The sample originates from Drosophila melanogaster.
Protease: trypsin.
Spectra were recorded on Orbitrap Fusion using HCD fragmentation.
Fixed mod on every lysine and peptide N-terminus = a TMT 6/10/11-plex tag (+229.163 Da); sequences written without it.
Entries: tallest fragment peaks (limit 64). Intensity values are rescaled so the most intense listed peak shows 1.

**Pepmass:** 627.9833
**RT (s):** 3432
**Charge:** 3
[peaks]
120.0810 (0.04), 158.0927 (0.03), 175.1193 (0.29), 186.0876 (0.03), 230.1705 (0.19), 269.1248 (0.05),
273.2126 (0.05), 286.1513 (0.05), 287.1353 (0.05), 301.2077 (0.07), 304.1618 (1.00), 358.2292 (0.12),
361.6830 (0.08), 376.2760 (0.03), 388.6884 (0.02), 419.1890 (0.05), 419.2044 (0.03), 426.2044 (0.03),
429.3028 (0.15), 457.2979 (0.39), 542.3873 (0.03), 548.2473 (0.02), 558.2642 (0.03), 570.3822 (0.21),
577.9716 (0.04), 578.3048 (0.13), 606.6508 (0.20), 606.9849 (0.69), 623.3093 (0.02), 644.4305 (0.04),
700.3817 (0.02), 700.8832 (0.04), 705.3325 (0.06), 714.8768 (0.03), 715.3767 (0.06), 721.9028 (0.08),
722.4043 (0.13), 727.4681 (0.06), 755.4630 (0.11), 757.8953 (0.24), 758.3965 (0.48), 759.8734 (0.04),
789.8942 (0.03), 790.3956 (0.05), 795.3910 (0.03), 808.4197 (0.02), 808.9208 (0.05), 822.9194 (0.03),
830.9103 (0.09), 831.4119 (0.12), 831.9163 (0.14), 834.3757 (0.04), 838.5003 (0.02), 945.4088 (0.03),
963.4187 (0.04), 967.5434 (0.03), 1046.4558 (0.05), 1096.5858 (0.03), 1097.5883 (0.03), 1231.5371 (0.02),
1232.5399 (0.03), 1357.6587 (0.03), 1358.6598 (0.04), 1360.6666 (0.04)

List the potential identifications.
AGVLGQM(+15.99)EEFRDER - 0.99

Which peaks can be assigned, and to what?
- imm(F), 120.08
- y1-NH3, 158.09
- y1, 175.12
- int. GQ, 186.09
- whole tag, 230.17
- a1, 273.21
- y2-H2O, 286.15
- y2-NH3, 287.14
- b1, 301.21
- y2, 304.16
- b2, 358.23
- y5 2+, 361.68
- y3, 419.19
- int. FRD, 419.20
- y6 2+, 426.20
- a3, 429.30
- b3, 457.30
- a4, 542.39
- int. EFRD, 548.25
- y4-NH3, 558.26
- b4, 570.38
- parent-CH4SO 3+, 606.65
- y5-NH3, 705.33
- a6, 727.47
- b6, 755.46
- b12 2+, 789.89
- b12 2+ isotope, 790.40
- y6-NH3, 834.38
- b7-CH4SO, 838.50
- y7-NH3, 963.42
- b8-CH4SO, 967.54
- b9-CH4SO, 1096.59
- b9-CH4SO isotope, 1097.59

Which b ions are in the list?
b1, b2, b3, b4, b6 and b12.

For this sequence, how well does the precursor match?
Against the calculated m/z of 627.9824, the error is +1.4 ppm.

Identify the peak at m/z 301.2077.
At m/z 301.2077: b1, corresponding to the first residue (A), charge 1+.

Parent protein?
Myosin heavy chain, muscle (Mhc, P05661), residues 766 to 779 (shared; other genes: 2).